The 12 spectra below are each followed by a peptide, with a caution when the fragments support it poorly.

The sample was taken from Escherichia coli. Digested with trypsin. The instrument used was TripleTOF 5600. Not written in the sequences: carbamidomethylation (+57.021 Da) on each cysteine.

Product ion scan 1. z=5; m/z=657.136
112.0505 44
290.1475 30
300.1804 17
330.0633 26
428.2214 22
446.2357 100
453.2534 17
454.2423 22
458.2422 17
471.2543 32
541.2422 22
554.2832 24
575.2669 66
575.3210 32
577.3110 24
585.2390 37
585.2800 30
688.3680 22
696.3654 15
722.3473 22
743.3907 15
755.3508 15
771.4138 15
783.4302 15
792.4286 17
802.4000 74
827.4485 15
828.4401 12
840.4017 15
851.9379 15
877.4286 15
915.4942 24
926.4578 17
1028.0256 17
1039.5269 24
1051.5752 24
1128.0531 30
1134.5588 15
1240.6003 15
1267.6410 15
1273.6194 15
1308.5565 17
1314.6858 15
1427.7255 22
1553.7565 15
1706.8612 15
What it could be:
1) NALATIAQAQEESLGDNKPADDLLNLEGVDR picked at isotope +1: probable
From protein: Transcription termination/antitermination protein NusA (nusA, P0AFF8)
Annotation: 446.2357 [y4] | 802.4000 [y7] | 575.2669 [y5] | 471.2543 [b5] | 290.1475 [y2] | 915.4942 [y8] | 428.2214 [y4-H2O] | 688.3680 [y6] | 453.2534 [b5-H2O] | 458.2422 [y8++] | 783.4302 [b8] | 1240.6003 [b12] | 1553.7565 [b30++]

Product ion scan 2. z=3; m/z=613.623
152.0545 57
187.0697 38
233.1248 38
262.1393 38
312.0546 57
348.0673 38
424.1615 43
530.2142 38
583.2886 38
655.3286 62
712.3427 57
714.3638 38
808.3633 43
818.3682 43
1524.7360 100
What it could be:
1) ADQTNPYKLM[Oxidation]DEAAQK: favoured
Annotation: 1524.7360 [y13] | 655.3286 [y11++] | 712.3427 [y12++] | 808.3633 [y7] | 530.2142 [b5] | 187.0697 [b2]

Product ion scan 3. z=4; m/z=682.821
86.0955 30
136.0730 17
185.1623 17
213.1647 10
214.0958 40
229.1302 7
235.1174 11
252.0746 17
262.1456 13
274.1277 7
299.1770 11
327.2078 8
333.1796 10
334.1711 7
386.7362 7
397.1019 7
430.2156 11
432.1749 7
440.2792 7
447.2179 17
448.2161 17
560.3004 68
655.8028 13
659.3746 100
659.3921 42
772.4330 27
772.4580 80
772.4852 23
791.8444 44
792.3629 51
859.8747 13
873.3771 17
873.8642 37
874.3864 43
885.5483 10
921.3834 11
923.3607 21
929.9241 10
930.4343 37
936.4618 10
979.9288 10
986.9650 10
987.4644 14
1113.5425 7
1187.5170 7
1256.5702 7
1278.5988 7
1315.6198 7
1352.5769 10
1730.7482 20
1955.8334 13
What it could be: unassigned

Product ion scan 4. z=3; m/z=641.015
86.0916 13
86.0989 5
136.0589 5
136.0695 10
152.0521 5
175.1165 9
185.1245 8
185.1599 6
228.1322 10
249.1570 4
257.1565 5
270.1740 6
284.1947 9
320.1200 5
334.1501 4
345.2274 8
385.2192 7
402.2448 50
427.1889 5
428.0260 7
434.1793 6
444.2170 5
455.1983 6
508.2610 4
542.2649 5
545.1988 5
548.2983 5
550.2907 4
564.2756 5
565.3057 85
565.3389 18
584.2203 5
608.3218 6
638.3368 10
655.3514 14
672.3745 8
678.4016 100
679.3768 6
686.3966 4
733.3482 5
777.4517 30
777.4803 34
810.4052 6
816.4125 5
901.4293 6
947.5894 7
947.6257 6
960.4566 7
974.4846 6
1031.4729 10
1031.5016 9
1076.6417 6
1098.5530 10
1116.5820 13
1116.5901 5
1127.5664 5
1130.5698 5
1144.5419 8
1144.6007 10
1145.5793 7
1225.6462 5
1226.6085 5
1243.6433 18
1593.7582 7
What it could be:
1) LAVQNEW[Trp->Kynurenin]EGLVIYGAVR: favoured
Annotation: 678.4016 [y6] | 565.3057 [y5] | 402.2448 [y4] | 777.4517 [y7] | 1243.6433 [b11] | 655.3514 [b6] | 1031.4729 [b9] | 228.1322 [int(VQ)] | 284.1947 [b3] | 175.1165 [y1] | 185.1245 [b2] | 345.2274 [y3] | 1144.5419 [b10] | 385.2192 [y4-NH3] | 810.4052 [y14-H2O++] | 257.1565 [y2-NH3] | 1226.6085 [b11-NH3] | 86.0989 [immonium L/I] | 320.1200 [int(EW[Trp->Kynurenin])]

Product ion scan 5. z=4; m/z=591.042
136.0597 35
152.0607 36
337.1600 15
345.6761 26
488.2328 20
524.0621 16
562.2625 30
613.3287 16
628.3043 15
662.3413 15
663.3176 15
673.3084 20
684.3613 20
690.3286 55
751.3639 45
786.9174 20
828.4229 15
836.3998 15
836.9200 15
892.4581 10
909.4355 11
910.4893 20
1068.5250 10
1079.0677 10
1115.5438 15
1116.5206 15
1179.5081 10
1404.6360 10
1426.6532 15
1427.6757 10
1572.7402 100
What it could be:
1) PAHQQQVADILRDPEASENDK: probable
From protein: Fumarate hydratase class I, aerobic (fumA, Q8X4P8)
Annotation: 1572.7402 [y14] | 690.3286 [b6] | 751.3639 [y13++] | 562.2625 [b5] | 345.6761 [b6++] | 488.2328 [b9++] | 673.3084 [b6-NH3] | 628.3043 [y11-H2O++] | 337.1600 [b6-NH3++] | 836.3998 [y15++]

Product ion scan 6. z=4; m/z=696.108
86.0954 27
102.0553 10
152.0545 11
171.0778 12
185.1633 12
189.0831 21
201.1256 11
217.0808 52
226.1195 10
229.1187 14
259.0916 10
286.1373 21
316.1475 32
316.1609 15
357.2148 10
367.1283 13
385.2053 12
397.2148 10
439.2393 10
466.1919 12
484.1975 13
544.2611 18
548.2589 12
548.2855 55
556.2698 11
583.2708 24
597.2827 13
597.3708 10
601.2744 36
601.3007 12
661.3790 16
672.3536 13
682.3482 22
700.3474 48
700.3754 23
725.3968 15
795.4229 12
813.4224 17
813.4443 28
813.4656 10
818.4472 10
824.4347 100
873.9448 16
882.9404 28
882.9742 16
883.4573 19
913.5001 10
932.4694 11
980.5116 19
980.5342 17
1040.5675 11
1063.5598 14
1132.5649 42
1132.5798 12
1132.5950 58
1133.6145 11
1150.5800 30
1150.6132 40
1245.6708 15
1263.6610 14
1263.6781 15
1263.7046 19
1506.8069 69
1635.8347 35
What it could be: unidentified

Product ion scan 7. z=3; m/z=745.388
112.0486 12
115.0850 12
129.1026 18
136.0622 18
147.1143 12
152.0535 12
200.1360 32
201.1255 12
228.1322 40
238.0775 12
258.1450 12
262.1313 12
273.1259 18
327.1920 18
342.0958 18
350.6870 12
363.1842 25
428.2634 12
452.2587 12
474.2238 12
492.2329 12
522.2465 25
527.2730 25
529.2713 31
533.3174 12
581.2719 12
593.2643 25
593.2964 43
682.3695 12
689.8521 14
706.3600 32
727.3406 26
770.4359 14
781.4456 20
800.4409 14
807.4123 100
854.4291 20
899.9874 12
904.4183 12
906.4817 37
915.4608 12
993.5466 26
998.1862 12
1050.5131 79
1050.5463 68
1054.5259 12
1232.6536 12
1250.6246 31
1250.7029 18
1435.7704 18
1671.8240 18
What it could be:
1) NLVTSQGVGQSIGSVTITETDK: probable
From protein: Superoxide dismutase [Cu-Zn] (sodC, P0AGD2)
Annotation: 807.4123 [y7] | 1050.5463 [y10] | 228.1322 [b2] | 906.4817 [y8] | 200.1360 [a2] | 706.3600 [y6] | 1250.6246 [y12] | 363.1842 [y3] | 129.1026 [y1-H2O] | 689.8521 [y13++] | 147.1143 [y1] | 258.1450 [int(SIG)] | 474.2238 [y4-H2O] | 492.2329 [y4] | 1054.5259 [b11-NH3] | 1232.6536 [y12-H2O]

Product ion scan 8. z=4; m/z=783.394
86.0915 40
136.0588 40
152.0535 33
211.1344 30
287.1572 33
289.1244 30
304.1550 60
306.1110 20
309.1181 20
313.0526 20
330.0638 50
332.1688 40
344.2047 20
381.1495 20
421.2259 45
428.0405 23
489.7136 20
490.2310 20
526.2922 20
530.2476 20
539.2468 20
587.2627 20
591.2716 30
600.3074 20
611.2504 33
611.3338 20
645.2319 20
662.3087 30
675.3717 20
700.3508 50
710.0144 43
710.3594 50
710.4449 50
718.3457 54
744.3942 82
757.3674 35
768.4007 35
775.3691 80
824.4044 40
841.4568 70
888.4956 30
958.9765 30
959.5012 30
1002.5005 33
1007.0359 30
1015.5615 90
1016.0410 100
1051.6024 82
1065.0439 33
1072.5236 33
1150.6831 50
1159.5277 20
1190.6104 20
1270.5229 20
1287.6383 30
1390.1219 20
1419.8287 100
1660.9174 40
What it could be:
1) AIM[Oxidation]ASDLGLNPNSAGS[Phospho]DIRVPLPPLTEER picked at isotope +1: uncertain
2) AIM[Oxidation]ASDLGLNPNS[Phospho]AGSDIRVPLPPLTEER picked at isotope +1: outside chance
3) AIM[Oxidation]ASDLGLNPN[Deamidated]S[Phospho]AGSDIRVPLPPLTEER: outside chance
From protein: Ribosome-recycling factor (frr, P0A807)
Annotation, assuming the first: 1419.8287 [y12] | 744.3942 [y6] | 775.3691 [b8] | 841.4568 [y7] | 718.3457 [b7] | 700.3508 [y26++++] | 421.2259 [y7++] | 710.0144 [y19+++] | 1660.9174 [y15-H3PO4] | 332.1688 [b3] | 824.4044 [y7-NH3] | 757.3674 [b8-H2O] | 1002.5005 [b10] | 958.9765 [y17++] | 306.1110 [int(M[Oxidation]AS)] | 490.2310 [b5] | 526.2922 [y9++]

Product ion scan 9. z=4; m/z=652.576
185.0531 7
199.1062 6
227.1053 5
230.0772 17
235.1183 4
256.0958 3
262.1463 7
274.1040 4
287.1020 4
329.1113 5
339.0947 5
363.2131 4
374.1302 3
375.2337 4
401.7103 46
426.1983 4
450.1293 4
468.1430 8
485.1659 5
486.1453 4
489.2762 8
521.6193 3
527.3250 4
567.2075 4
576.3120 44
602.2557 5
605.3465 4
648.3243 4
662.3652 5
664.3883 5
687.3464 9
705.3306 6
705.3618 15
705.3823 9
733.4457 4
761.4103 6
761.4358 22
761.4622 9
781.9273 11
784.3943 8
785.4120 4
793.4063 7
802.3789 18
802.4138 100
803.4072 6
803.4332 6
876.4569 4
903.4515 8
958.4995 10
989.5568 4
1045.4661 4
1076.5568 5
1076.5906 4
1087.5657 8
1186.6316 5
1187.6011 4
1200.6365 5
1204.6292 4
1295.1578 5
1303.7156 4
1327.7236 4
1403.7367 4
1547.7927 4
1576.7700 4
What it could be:
1) NN[Deamidated]GSEVQSLDPHKIEGVPESNISR: favoured
2) N[Deamidated]NGSEVQSLDPHKIEGVPESNISR: outside chance
The site of the modification is ambiguous.
From protein: Periplasmic oligopeptide-binding protein OppA (oppA, P23843)
Annotation, assuming the first: 802.4138 [y7] | 401.7103 [y7++] | 576.3120 [y5] | 230.0772 [b2] | 705.3618 [y6] | 781.9273 [y14++] | 958.4995 [y9] | 687.3464 [y6-H2O] | 784.3943 [y7-H2O] | 1087.5657 [y10] | 489.2762 [y4] | 903.4515 [b17++] | 793.4063 [y22+++] | 262.1463 [y2] | 662.3652 [int(PHKIEG)] | 1200.6365 [y11] | 602.2557 [b6] | 227.1053 [int(PE)] | 485.1659 [b5-H2O] | 605.3465 [int(PHKIE)] | 287.1020 [b3] | 486.1453 [b5-NH3] | 648.3243 [p-NH3++++] | 1045.4661 [b10] | 235.1183 [int(PH)] | 375.2337 [y3] | 274.1040 [int(GSE)] | 256.0958 [int(GSE-H2O)] | 374.1302 [b4] | 521.6193 [y14+++]

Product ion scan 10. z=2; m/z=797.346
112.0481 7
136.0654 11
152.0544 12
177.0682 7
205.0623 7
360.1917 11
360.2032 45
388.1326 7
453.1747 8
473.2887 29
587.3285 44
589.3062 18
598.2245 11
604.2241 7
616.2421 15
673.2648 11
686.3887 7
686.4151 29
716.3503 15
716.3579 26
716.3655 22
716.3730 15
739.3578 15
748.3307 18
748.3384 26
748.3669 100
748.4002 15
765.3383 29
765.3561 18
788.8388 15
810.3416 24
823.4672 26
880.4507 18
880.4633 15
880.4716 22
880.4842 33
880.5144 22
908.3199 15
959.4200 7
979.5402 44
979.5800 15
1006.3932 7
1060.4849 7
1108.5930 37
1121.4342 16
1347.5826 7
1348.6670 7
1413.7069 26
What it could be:
1) M[Oxidation]GNS[Phospho]EVGHVNLGAGR: secure
From protein: 2,3-bisphosphoglycerate-independent phosphoglycerate mutase (gpmI, Q8XDE9)
Annotation: 748.3669 [p-H3PO4++] | 360.2032 [y4] | 587.3285 [y6] | 979.5402 [y10] | 1108.5930 [y11] | 473.2887 [y5] | 823.4672 [y8] | 880.4716 [y9] | 589.3062 [y12-H3PO4++] | 616.2421 [b6-H3PO4] | 788.8388 [p-NH3++] | 673.2648 [b7-H3PO4] | 686.3887 [y7] | 177.0682 [a2] | 205.0623 [b2] | 388.1326 [b4-H3PO4] | 1348.6670 [y14-H3PO4]

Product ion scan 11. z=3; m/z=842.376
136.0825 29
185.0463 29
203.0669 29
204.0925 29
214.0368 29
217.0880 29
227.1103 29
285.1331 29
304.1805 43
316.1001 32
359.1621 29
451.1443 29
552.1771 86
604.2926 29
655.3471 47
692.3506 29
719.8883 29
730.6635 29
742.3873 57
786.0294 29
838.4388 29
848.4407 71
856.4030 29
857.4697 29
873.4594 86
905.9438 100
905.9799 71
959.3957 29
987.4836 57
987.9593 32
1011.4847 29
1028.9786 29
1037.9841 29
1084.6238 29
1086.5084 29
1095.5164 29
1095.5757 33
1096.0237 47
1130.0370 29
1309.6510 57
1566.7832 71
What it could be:
1) RFHTLSGGKPQ[Deamidated]VEGAEDYTDSDD: favoured
Annotation: 905.9438 [b17++] | 552.1771 [y5] | 848.4407 [b16++] | 1566.7832 [b15] | 742.3873 [b6] | 987.4836 [b18++] | 1096.0237 [b20++ iso1] | 655.3471 [b12++] | 304.1805 [b2] | 1028.9786 [b19-H2O++] | 1095.5164 [b20++] | 203.0669 [int(DS)] | 719.8883 [b13++] | 838.4388 [b8-H2O] | 1037.9841 [b19++] | 1086.5084 [b20-H2O++] | 1130.0370 [b21-H2O++]

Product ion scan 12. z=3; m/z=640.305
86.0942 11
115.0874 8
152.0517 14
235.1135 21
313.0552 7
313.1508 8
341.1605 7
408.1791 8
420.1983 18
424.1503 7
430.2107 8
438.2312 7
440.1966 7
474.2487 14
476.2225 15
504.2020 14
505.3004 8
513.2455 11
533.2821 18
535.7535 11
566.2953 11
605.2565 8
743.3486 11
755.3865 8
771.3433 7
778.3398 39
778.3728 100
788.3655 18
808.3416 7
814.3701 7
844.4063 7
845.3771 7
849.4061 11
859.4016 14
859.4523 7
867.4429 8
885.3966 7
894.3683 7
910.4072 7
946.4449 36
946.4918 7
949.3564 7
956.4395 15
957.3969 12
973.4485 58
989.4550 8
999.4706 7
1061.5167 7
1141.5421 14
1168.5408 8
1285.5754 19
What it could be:
1) NAPHLPNDNPAPDQYQK: secure
From protein: Uncharacterized sulfatase YdeN (ydeN, P77318)
Annotation: 778.3728 [y6] | 973.4485 [b9] | 946.4449 [y8] | 420.1983 [b4] | 533.2821 [b5] | 956.4395 [b9-NH3] | 859.4016 [b8] | 1141.5421 [b11] | 86.0942 [immonium L/I] | 535.7535 [b10++] | 566.2953 [y4] | 849.4061 [y7] | 430.2107 [b8++] | 341.1605 [y5++] | 438.2312 [y3] | 814.3701 [b15-NH3++]